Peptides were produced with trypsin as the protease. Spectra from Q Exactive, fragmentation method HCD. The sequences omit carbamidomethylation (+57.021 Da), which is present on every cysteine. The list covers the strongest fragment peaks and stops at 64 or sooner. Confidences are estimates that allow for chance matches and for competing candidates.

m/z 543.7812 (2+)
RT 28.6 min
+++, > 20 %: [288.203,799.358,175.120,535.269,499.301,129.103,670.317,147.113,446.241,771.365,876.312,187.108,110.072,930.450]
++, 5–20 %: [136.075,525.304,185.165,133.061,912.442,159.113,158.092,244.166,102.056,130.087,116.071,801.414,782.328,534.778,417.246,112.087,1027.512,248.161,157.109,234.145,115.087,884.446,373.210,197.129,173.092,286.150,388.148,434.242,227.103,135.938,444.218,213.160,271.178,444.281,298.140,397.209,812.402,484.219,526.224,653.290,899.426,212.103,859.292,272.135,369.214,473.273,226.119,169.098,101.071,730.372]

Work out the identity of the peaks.
175.12 = y1 +R, 288.20 = y2 +I, 417.25 = y3 +E, 730.37 = y6 +SPE, 801.41 = y7 +A, 930.45 = y8 +E, 286.15 = b2 +RE, 444.22 = b4 +AS, 670.32 = b6 +PE, 799.36 = b7 +E, 912.44 = b8 +I, 157.11 = y1-H2O, 158.09 = y1-NH3, 271.18 = y2-NH3, 653.29 = b6-NH3, 782.33 = b7-NH3, 771.37 = a7, 884.45 = a8, 534.78 = parent-H2O(2+), 535.27 = parent-NH3(2+), 227.10 = int(PE), 102.06 = E immonium, 112.09 = R-NH3 immonium

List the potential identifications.
1) REASPEEIR - near certain, 99%

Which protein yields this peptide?
DnaJ homolog subfamily C member 9 (DNAJC9, E1C8S9, Gallus gallus), residues 24 to 32.